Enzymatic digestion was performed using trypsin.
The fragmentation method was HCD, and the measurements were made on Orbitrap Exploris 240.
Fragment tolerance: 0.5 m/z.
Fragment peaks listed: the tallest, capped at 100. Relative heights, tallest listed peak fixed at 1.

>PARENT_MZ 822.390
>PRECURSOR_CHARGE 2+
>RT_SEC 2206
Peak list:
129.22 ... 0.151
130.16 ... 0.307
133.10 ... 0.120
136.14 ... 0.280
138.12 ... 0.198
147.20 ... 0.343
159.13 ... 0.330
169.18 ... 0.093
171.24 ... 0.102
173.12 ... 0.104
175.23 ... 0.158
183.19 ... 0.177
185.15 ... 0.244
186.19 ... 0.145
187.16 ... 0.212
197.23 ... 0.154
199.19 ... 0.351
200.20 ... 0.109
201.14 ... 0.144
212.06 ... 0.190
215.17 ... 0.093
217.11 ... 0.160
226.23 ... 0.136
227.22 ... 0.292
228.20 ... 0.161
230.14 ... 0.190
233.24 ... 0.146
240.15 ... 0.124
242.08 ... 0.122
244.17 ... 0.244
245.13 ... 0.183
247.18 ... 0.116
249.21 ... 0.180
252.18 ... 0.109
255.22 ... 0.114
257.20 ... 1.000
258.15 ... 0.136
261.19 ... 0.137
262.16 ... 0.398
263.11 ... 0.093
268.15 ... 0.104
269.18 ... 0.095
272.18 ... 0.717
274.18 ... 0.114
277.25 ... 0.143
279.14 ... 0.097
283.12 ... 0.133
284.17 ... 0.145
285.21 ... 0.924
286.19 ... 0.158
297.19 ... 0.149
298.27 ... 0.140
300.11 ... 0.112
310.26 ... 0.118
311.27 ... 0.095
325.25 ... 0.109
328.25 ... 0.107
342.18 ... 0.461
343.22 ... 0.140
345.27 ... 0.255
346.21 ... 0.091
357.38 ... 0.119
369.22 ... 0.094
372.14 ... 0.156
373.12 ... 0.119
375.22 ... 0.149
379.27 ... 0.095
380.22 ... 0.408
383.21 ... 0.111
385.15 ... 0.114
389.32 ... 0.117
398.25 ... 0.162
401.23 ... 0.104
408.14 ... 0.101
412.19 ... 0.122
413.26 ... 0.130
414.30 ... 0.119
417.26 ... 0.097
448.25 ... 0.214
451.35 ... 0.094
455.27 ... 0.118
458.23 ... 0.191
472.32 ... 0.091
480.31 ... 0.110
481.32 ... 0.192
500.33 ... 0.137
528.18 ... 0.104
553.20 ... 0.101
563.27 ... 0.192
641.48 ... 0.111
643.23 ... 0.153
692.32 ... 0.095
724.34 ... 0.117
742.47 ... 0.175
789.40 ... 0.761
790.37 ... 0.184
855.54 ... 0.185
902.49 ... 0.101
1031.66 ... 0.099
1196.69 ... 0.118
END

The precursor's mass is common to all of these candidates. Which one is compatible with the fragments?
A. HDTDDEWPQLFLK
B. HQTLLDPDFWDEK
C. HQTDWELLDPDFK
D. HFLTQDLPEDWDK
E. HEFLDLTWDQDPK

D, namely HFLTQDLPEDWDK. A count of matched b and y ions gives 4 for A, 3 for B, 2 for C, 14 for D and 4 for E.

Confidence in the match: almost certain, 99%
Fragment ions: 130.16: y1-NH3; 147.20: y1; 159.13: imm W; 244.17: y2-H2O; 257.20: a2; 262.16: y2; 285.21: b2; 380.22: b3-H2O; 398.25: b3; 448.25: y3; 481.32: b4-H2O; 563.27: y4; 692.32: y5; 724.34: b6-H2O; 742.47: b6; 789.40: y6; 790.37: y6 M+1; 855.54: b7; 902.49: y7; 1196.69: b10